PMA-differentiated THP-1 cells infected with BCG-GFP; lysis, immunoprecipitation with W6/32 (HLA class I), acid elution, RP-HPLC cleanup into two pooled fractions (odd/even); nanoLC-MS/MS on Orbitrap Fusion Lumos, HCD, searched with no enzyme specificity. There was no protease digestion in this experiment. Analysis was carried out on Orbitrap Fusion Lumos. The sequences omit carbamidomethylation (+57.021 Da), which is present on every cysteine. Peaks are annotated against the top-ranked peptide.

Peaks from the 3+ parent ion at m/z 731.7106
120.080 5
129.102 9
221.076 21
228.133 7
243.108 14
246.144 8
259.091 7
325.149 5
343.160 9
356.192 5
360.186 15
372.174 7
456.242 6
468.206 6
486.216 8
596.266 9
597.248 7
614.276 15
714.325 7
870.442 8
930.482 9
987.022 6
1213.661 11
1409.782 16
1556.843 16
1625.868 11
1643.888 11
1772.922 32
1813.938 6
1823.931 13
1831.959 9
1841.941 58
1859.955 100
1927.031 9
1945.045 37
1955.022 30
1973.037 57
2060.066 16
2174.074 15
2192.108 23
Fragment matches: 221.076 (y2 +SD) | 870.442 (b7) | 1213.661 (b10 +KSK) | 1409.782 (b12 +PV) | 1556.843 (b13 +F) | 1643.888 (b14 +S) | 1772.922 (b15 +E) | 1859.955 (b16 +S) | 930.482 (b16^2+) | 1973.037 (b17 +L) | 987.022 (b17^2+) | 2060.066 (b18 +S) | 1625.868 (b14-H2O) | 1841.941 (b16-H2O) | 1955.022 (b17-H2O) | 1831.959 (a16) | 1945.045 (a17) | 120.080 (F immonium)
Proposed peptide: NRLEQTQKSKPVFSESLSD
Match confidence: 98%
Mods: none
Molecular formula: C93H153N27O34
Mass error: +1.2 ppm
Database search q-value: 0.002
Measured neutral mass: 2192.110 Da